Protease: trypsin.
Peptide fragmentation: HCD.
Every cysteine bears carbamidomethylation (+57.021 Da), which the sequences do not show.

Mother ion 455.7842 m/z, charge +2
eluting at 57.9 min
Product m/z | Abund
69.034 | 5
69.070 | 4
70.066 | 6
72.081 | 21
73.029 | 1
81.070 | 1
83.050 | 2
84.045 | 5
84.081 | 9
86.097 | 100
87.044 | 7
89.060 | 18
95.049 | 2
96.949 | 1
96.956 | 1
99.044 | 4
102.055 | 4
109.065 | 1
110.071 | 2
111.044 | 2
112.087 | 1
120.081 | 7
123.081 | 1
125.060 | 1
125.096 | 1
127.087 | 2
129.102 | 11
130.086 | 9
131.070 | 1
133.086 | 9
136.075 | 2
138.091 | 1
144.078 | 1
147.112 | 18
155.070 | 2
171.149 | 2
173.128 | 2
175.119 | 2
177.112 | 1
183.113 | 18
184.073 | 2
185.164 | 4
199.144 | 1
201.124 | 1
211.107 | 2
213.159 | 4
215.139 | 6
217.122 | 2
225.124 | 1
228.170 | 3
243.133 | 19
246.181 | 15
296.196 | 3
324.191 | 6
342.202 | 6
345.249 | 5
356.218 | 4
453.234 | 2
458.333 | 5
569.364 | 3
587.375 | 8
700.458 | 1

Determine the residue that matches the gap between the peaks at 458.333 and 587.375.
For a gap of 129.042, the match is glutamate (E), with residue mass 129.043.

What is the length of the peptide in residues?
8 amino acid residues.

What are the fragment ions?
147.11 = y1 +K, 246.18 = y2 +V, 345.25 = y3 +V, 458.33 = y4 +L, 587.38 = y5 +E, 700.46 = y6 +I, 211.11 = b2 +(pyro)-QV, 324.19 = b3 +I, 453.23 = b4 +E, 129.10 = y1-H2O, 130.09 = y1-NH3, 228.17 = y2-H2O, 569.36 = y5-H2O, 84.05 = a1, 183.11 = a2, 296.20 = a3, 171.15 = int. VV-CO, 185.16 = int. VI-CO, 199.14 = int. VV, 213.16 = int. VI, 215.14 = int. IE-CO, 225.12 = int. IE-H2O, 243.13 = int. IE, 342.20 = int. VIE, 356.22 = int. IEL, 72.08 = immonium V, 84.08 = immonium K-NH3, 86.10 = immonium L/I, 102.06 = immonium E

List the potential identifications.
(pyro)-QVIELVVK 0.99

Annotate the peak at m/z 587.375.
At m/z 587.375: y5, corresponding to the last 5 residues (ELVVK), charge 1+.

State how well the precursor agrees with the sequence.
Using the theoretical m/z of 455.7840, one obtains an error of +0.4 ppm.